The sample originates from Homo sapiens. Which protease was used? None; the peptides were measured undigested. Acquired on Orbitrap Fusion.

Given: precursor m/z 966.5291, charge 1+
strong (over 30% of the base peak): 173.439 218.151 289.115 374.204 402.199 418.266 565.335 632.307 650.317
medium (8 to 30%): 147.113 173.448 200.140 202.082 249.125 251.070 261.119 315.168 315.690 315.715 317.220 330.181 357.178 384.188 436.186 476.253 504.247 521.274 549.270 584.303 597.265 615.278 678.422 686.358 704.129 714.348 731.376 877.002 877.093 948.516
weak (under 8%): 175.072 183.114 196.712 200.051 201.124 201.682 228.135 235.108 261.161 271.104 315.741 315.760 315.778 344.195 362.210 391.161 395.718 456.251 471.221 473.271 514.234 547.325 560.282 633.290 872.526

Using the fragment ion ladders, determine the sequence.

The 1+ precursor at m/z 966.5291 corresponds to a neutral mass of 965.522 Da.

The y-ion series, read from the C-terminus, with a start of 19.018 (water plus a proton):
y1 147.113: +128.095 = K
y2 218.151: +71.038 = A
y3 317.220: +99.069 = V
y4 418.266: +101.046 = T
y5 565.335: +147.069 = F
y6 678.422: +113.087 = L/I
MH+ exceeds the last y ion by 288.11, corresponding to an open gap

b ladder (N-terminus first), start = proton (1.007):
b2 175.072: +174.065 = a gap (could be A + C, or S + S, in either order)
b3 289.115: +114.043 = N
b4 402.199: +113.084 = L/I
b5 549.270: +147.071 = F
b6 650.317: +101.047 = T
Step from the last b ion to MH+ less water: 298.20 = an open gap

Sequence with mass gaps: {174.065}NLFTVAK. Leu and Ile weigh the same, so both are written L.

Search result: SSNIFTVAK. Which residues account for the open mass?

174.065 Da is SS, whose residues add up to 174.064.
The peptide's calculated mass is 965.518 Da.

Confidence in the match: 0.99
Peak identities:
147.113 → y1
175.072 → b2
183.114 → internal TV-H2O
200.140 → y2-H2O
201.124 → internal TV
202.082 → internal SN
218.151 → y2
228.135 → internal NI
249.125 → internal FT
261.119 → a3
261.161 → internal IF
289.115 → b3
315.168 → internal SNI
317.220 → y3
344.195 → internal IFT-H2O
362.210 → internal IFT
374.204 → a4
384.188 → b4-H2O
402.199 → b4
418.266 → y4
476.253 → internal NIFT
521.274 → a5
547.325 → y5-H2O
549.270 → b5
565.335 → y5
632.307 → b6-H2O
633.290 → b6-NH3
650.317 → b6
678.422 → y6
731.376 → b7-H2O
948.516 → precursor-H2O